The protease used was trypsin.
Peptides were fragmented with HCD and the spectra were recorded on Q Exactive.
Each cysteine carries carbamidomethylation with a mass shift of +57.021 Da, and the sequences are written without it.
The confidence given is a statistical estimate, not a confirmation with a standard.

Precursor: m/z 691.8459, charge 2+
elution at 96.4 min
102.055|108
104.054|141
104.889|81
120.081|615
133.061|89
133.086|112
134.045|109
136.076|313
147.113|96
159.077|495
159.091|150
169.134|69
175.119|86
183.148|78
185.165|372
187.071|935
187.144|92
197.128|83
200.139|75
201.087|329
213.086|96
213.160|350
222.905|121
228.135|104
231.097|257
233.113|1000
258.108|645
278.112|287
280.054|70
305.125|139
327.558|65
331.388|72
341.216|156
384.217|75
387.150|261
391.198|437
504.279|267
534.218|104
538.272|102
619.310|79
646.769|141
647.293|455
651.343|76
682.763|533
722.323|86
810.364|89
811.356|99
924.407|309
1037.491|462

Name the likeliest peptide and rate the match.
DAAEFLYNILVD
ID confidence: 99%
Other candidates: none in contention

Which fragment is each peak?
- imm E, 102.055
- imm F, 120.081
- y1, 134.045
- imm Y, 136.076
- a2, 159.077
- internal LV-CO, 185.165
- b2, 187.071
- internal NI-CO, 200.139
- internal AE, 201.087
- internal LV, 213.160
- internal NI, 228.135
- y2, 233.113
- b3, 258.108
- internal YN, 278.112
- internal NIL, 341.216
- b4, 387.150
- internal LYN, 391.198
- internal LYNI, 504.279
- b5, 534.218
- b7, 810.364
- b8, 924.407
- b9, 1037.491